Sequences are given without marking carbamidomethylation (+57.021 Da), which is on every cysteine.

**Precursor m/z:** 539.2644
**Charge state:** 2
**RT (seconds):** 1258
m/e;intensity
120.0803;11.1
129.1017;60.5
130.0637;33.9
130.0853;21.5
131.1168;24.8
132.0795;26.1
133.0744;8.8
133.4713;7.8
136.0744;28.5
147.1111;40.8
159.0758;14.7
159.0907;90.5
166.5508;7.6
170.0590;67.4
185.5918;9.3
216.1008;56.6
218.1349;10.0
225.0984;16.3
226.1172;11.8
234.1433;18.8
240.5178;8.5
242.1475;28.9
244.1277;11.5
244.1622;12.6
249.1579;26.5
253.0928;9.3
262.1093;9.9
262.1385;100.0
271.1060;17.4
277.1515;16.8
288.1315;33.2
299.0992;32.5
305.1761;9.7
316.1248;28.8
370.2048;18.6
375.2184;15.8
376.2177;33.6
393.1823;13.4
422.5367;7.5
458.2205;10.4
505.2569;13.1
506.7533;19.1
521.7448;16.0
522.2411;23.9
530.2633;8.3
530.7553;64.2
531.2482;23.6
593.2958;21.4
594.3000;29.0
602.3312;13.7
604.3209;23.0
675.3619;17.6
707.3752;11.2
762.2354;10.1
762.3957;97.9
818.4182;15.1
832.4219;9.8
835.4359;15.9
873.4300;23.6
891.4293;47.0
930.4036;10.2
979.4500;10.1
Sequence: WESAVEAASK (99%)
Modifications: none
Elemental formula: C47H72N12O17
Mass error: +0.4 ppm
Intensity explained: 42%
Species: Caenorhabditis elegans
Residues the ladder does not order: none
Identified fragments:
- y1-H2O, 129.1017
- y1-NH3, 130.0853
- y1, 147.1111
- imm(W), 159.0907
- y2, 234.1433
- y5-H2O^2, 244.1277
- a2, 288.1315
- y3, 305.1761
- b2, 316.1248
- y4, 376.2177
- y5, 505.2569
- p-H2O^2, 530.2633
- p-NH3^2, 530.7553
- y6, 604.3209
- y7, 675.3619
- y8, 762.3957
- y9-H2O, 873.4300
- y9, 891.4293

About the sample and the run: The sample was taken from Caenorhabditis elegans. Conditions of this sample: material: embryos; treatment: heat stress (26 °C); extract: GFP-Trap immunoprecipitation. Proteolysis was carried out with trypsin. How were the spectra acquired? On Orbitrap Exploris 480, using HCD.